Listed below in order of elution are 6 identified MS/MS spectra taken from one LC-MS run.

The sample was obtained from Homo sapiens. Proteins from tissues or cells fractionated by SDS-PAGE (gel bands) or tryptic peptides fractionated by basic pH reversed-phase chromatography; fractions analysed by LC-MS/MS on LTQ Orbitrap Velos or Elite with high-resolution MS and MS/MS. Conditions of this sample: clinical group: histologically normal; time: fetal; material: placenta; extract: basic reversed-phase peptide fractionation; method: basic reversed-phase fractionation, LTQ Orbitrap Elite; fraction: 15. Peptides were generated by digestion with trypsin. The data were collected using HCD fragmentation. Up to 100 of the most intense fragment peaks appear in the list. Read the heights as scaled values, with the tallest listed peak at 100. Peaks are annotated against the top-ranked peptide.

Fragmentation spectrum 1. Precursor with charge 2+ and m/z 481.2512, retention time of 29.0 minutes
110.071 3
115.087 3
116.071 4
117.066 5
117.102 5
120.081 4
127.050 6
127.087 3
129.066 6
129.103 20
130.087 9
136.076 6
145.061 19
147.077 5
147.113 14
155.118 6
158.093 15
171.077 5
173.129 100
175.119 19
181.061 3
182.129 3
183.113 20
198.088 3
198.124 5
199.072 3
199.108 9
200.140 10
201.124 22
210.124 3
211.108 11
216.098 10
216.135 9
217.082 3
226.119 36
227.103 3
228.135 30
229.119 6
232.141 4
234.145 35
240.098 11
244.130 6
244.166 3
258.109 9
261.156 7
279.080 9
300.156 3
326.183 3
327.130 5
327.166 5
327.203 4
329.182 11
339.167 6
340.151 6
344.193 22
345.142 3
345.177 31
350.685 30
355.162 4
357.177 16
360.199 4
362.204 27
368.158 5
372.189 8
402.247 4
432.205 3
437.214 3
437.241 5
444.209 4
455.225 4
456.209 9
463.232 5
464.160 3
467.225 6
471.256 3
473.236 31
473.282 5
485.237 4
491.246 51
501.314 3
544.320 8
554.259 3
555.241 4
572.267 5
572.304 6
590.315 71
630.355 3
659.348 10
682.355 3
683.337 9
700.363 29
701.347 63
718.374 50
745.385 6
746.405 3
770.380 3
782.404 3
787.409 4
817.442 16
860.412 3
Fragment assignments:
| m/z | ion |
|---|---|
| 147.113 | y(1) |
| 234.145 | y(2) |
| 362.204 | y(3) |
| 491.246 | y(4) |
| 590.315 | y(5) |
| 718.374 | y(6) |
| 817.442 | y(7) |
| 145.061 | b(1) |
| 244.130 | b(2) |
| 372.189 | b(3) |
| 471.256 | b(4) |
| 129.103 | y(1)-H2O |
| 130.087 | y(1)-NH3 |
| 345.177 | y(3)-NH3 |
| 473.236 | y(4)-H2O |
| 572.304 | y(5)-H2O |
| 700.363 | y(6)-H2O |
| 701.347 | y(6)-NH3 |
| 350.685 | y(6)-H2O 2+ |
| 226.119 | b(2)-H2O |
| 355.162 | b(3)-NH3 |
| 117.066 | a(1) |
| 216.135 | a(2) |
| 344.193 | a(3) |
| 198.088 | int. QS-H2O |
| 200.140 | int. VQ-CO |
| 201.124 | int. VE-CO |
| 211.108 | int. VE-H2O |
| 216.098 | int. QS |
| 228.135 | int. VQ |
| 229.119 | int. VE |
| 240.098 | int. EQ-H2O |
| 258.109 | int. EQ |
| 327.130 | int. EQS-H2O |
| 327.203 | int. VQV |
| 339.167 | int. QVE-H2O |
| 345.142 | int. EQS |
| 357.177 | int. QVE |
| 444.209 | int. VEQS |
| 485.237 | int. QVEQ |
Sequence: [Carbamyl]-TVQVEQSK
Chance of being right: 0.99

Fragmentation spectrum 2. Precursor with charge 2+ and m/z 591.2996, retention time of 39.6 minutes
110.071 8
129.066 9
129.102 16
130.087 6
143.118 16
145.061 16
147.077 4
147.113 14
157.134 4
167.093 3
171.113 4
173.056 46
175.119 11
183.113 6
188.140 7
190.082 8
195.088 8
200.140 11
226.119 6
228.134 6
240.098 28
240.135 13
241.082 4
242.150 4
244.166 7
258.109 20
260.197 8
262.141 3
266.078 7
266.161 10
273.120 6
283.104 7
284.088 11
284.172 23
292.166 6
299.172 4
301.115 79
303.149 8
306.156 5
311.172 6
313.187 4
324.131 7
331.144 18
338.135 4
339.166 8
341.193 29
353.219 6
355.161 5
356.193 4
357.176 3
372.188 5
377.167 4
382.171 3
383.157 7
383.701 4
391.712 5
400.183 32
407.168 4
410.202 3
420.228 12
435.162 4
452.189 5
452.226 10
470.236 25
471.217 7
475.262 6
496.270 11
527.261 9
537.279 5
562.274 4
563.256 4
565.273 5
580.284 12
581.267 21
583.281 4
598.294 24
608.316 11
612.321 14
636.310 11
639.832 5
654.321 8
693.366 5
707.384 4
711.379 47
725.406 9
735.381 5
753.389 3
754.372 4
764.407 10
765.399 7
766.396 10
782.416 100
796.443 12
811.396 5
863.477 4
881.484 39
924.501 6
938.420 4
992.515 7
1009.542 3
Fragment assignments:
| m/z | ion |
|---|---|
| 147.113 | y(1) |
| 284.172 | y(2) |
| 341.193 | y(3) |
| 470.236 | y(4) |
| 598.294 | y(5) |
| 711.379 | y(6) |
| 356.193 | y(6) 2+ |
| 782.416 | y(7) |
| 391.712 | y(7) 2+ |
| 881.484 | y(8) |
| 1009.542 | y(9) |
| 173.056 | b(1) |
| 301.115 | b(2) |
| 400.183 | b(3) |
| 471.217 | b(4) |
| 129.102 | y(1)-H2O |
| 130.087 | y(1)-NH3 |
| 266.161 | y(2)-H2O |
| 452.226 | y(4)-H2O |
| 580.284 | y(5)-H2O |
| 581.267 | y(5)-NH3 |
| 693.366 | y(6)-H2O |
| 764.407 | y(7)-H2O |
| 863.477 | y(8)-H2O |
| 992.515 | y(9)-NH3 |
| 496.270 | y(9)-H2O 2+ |
| 283.104 | b(2)-H2O |
| 284.088 | b(2)-NH3 |
| 382.171 | b(3)-H2O |
| 383.157 | b(3)-NH3 |
| 145.061 | a(1) |
| 273.120 | a(2) |
| 372.188 | a(3) |
| 143.118 | int. VA-CO |
| 167.093 | int. GH-CO |
| 171.113 | int. VA |
| 195.088 | int. GH |
| 200.140 | int. QV-CO |
| 228.134 | int. QV |
| 240.098 | int. QE-H2O |
| 242.150 | int. LQ |
| 258.109 | int. QE |
| 299.172 | int. QVA |
| 313.187 | int. ALQ |
| 324.131 | int. EGH |
| 452.189 | int. QEGH |
| 110.071 | imm H |
Sequence: [Carbamyl]-EQVALQEGHK
Chance of being right: 0.99

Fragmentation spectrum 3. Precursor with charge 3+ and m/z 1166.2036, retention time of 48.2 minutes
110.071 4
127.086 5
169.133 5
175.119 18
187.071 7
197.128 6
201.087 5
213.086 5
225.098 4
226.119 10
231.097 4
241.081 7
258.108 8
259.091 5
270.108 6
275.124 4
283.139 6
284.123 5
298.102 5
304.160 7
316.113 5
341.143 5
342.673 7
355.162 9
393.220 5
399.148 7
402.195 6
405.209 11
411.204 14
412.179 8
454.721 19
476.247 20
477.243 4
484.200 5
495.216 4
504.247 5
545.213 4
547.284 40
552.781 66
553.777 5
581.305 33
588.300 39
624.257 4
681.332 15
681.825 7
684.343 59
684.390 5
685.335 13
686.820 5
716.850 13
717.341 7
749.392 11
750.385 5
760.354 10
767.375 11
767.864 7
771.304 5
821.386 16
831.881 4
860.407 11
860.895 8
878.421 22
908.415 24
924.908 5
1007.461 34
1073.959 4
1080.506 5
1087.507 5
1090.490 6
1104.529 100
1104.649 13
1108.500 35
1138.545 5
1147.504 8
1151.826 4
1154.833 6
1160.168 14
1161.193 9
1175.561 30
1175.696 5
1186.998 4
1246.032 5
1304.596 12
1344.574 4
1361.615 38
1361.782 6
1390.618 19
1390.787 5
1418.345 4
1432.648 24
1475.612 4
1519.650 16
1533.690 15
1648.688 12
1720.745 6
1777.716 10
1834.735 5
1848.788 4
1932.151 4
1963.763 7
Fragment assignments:
| m/z | ion |
|---|---|
| 175.119 | y(1) |
| 304.160 | y(2) |
| 405.209 | y(3) |
| 476.247 | y(4) |
| 547.284 | y(5) |
| 684.343 | y(6) |
| 342.673 | y(6) 2+ |
| 411.204 | y(7) 2+ |
| 454.721 | y(8) 2+ |
| 552.781 | y(10) 2+ |
| 588.300 | y(11) 2+ |
| 681.332 | y(13) 2+ |
| 716.850 | y(14) 2+ |
| 767.375 | y(15) 2+ |
| 860.407 | y(17) 2+ |
| 581.305 | b(5) |
| 749.392 | b(7) |
| 504.247 | b(9) 2+ |
| 760.354 | b(14) 2+ |
| 402.195 | y(7)-H2O 2+ |
| 197.128 | a(2) |
| 187.071 | int. EG |
| 201.087 | int. AE |
| 213.086 | int. ET-H2O |
| 225.098 | int. SH |
| 226.119 | int. PQ |
| 231.097 | int. ET |
| 241.081 | int. EE-H2O |
| 258.108 | int. QE |
| 259.091 | int. EE |
| 275.124 | int. HH |
| 283.139 | int. GPQ |
| 298.102 | int. EEG-H2O |
| 316.113 | int. EEG |
| 355.162 | int. PQE |
| 484.200 | int. PQEE |
| 110.071 | imm H |
Sequence: [Gln->pyro-Glu]-QIAERPAEETGPQEEEGETAGEAPVSHHAATER
Chance of being right: 0.99

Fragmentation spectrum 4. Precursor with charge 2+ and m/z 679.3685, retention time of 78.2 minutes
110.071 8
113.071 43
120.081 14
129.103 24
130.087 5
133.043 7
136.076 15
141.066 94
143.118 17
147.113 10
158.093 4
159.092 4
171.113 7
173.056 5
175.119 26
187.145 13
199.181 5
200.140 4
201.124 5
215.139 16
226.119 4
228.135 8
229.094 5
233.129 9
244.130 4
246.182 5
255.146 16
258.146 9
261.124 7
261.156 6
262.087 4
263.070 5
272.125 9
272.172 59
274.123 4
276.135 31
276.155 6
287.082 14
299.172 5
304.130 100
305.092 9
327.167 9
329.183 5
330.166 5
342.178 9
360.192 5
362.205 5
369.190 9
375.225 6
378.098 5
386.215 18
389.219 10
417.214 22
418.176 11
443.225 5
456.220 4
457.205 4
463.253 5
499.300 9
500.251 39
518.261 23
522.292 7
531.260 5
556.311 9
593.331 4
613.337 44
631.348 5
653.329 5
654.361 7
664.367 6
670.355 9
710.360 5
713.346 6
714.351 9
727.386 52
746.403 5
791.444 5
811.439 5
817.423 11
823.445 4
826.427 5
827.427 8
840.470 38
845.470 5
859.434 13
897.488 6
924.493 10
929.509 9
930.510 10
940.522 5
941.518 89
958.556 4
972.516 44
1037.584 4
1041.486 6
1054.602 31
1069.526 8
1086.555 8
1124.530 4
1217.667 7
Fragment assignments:
| m/z | ion |
|---|---|
| 175.119 | y(1) |
| 272.172 | y(2) |
| 386.215 | y(3) |
| 499.300 | y(4) |
| 613.337 | y(5) |
| 727.386 | y(6) |
| 840.470 | y(7) |
| 941.518 | y(8) |
| 1054.602 | y(9) |
| 1217.667 | y(10) |
| 141.066 | b(1) |
| 304.130 | b(2) |
| 417.214 | b(3) |
| 518.261 | b(4) |
| 631.348 | b(5) |
| 859.434 | b(7) |
| 972.516 | b(8) |
| 1086.555 | b(9) |
| 158.093 | y(1)-NH3 |
| 255.146 | y(2)-NH3 |
| 369.190 | y(3)-NH3 |
| 710.360 | y(6)-NH3 |
| 823.445 | y(7)-NH3 |
| 924.493 | y(8)-NH3 |
| 1037.584 | y(9)-NH3 |
| 500.251 | b(4)-H2O |
| 1069.526 | b(9)-NH3 |
| 113.071 | a(1) |
| 276.135 | a(2) |
| 389.219 | a(3) |
| 670.355 | p-H2O 2+ |
| 187.145 | int. IT-CO |
| 200.140 | int. IN-CO |
| 215.139 | int. IT |
| 228.135 | int. IN |
| 229.094 | int. NN |
| 329.183 | int. TIN |
| 342.178 | int. INN |
| 443.225 | int. TINN |
| 456.220 | int. NNLN |
| 136.076 | imm Y |
Sequence: [Carbamyl]-PYITINNLNPR
Chance of being right: 0.99

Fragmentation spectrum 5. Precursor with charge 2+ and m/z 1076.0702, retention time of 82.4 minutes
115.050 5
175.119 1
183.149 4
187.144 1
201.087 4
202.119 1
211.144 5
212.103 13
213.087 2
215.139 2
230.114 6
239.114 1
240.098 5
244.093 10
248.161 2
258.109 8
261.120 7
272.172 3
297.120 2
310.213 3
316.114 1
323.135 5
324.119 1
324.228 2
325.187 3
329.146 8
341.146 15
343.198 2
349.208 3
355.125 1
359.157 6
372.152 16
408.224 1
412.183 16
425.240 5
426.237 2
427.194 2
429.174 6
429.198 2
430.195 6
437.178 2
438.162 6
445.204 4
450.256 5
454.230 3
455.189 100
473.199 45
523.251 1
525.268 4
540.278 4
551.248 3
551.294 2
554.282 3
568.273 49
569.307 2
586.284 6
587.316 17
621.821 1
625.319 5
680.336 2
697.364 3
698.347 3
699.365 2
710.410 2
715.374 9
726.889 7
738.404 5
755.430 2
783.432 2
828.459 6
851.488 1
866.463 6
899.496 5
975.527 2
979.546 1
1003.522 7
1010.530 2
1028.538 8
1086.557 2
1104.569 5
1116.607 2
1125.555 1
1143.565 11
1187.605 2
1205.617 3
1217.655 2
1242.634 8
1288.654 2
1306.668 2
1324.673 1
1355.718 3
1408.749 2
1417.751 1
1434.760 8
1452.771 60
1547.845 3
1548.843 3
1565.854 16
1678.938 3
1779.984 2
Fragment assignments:
| m/z | ion |
|---|---|
| 248.161 | y(2) |
| 349.208 | y(3) |
| 450.256 | y(4) |
| 587.316 | y(5) |
| 715.374 | y(6) |
| 828.459 | y(7) |
| 899.496 | y(8) |
| 1028.538 | y(9) |
| 1143.565 | y(10) |
| 1242.634 | y(11) |
| 621.821 | y(11) 2+ |
| 1355.718 | y(12) |
| 1452.771 | y(13) |
| 726.889 | y(13) 2+ |
| 1565.854 | y(14) |
| 783.432 | y(14) 2+ |
| 1678.938 | y(15) |
| 1779.984 | y(16) |
| 115.050 | b(1) |
| 244.093 | b(2) |
| 372.152 | b(3) |
| 473.199 | b(4) |
| 586.284 | b(5) |
| 699.365 | b(6) |
| 569.307 | y(5)-H2O |
| 697.364 | y(6)-H2O |
| 698.347 | y(6)-NH3 |
| 1010.530 | y(9)-H2O |
| 1125.555 | y(10)-H2O |
| 1434.760 | y(13)-H2O |
| 1547.845 | y(14)-H2O |
| 355.125 | b(3)-NH3 |
| 455.189 | b(4)-H2O |
| 568.273 | b(5)-H2O |
| 445.204 | a(4) |
| 183.149 | int. LP-CO |
| 187.144 | int. TI-CO |
| 201.087 | int. EA |
| 202.119 | int. QT-CO |
| 211.144 | int. LP |
| 212.103 | int. QT-H2O |
| 215.139 | int. TI |
| 230.114 | int. QT |
| 239.114 | int. HT |
| 240.098 | int. EQ-H2O |
| 258.109 | int. EQ |
| 310.213 | int. PLV |
| 316.114 | int. DEA |
| 324.228 | int. ILP |
| 325.187 | int. QTI-H2O |
| 341.146 | int. EQT-H2O |
| 343.198 | int. QTI |
| 359.157 | int. EQT |
| 425.240 | int. PLVD |
| 429.198 | int. DEAL |
| 554.282 | int. PLVDE |
| 625.319 | int. PLVDEA |
| 1548.843 | y(14)-H2O M+1 |
Sequence: [Carbamyl]-AEQTILPLVDEALQHTTTK
Chance of being right: 0.99

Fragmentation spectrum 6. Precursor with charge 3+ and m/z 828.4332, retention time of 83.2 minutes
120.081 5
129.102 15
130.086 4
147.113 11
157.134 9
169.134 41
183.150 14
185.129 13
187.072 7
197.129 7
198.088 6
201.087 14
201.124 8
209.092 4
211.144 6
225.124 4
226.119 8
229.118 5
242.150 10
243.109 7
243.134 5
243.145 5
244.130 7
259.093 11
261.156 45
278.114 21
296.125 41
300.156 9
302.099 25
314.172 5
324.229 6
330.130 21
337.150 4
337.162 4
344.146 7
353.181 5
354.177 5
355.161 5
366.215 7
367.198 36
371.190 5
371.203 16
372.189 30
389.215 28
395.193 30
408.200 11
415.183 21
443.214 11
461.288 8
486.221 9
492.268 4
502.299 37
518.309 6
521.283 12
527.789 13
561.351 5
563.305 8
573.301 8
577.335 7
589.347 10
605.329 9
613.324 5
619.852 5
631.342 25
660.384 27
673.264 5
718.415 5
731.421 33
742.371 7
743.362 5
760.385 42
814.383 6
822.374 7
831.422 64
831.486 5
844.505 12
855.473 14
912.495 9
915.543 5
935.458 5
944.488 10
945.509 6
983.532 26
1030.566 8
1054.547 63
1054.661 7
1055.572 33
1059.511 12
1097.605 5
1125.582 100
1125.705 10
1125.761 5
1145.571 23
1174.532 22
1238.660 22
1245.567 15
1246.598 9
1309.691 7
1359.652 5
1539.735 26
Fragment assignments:
| m/z | ion |
|---|---|
| 147.113 | y(1) |
| 261.156 | y(2) |
| 389.215 | y(3) |
| 502.299 | y(4) |
| 631.342 | y(5) |
| 760.385 | y(6) |
| 831.422 | y(7) |
| 296.125 | b(3) |
| 395.193 | b(4) |
| 605.329 | b(6) |
| 718.415 | b(7) |
| 855.473 | b(8) |
| 912.495 | b(9) |
| 983.532 | b(10) |
| 492.268 | b(10) 2+ |
| 527.789 | b(11) 2+ |
| 563.305 | b(12) 2+ |
| 619.852 | b(13) 2+ |
| 129.102 | y(1)-H2O |
| 130.086 | y(1)-NH3 |
| 243.145 | y(2)-H2O |
| 244.130 | y(2)-NH3 |
| 371.203 | y(3)-H2O |
| 372.189 | y(3)-NH3 |
| 742.371 | y(6)-H2O |
| 743.362 | y(6)-NH3 |
| 278.114 | b(3)-H2O |
| 367.198 | a(4) |
| 577.335 | a(6) |
| 300.156 | int. LAD |
| 302.099 | int. ADD |
| 314.172 | int. LAE |
| 324.229 | int. PIL |
| 330.130 | int. AEE |
| 337.162 | int. HGAA |
| 344.146 | int. DDL |
| 415.183 | int. LADD |
| 443.214 | int. LAEE |
| 461.288 | int. PILH |
| 518.309 | int. PILHG |
| 589.347 | int. PILHGA |
Sequence: [Gln->pyro-Glu]-QSPVPILHGAAALADDLAEELQNK
Chance of being right: 0.99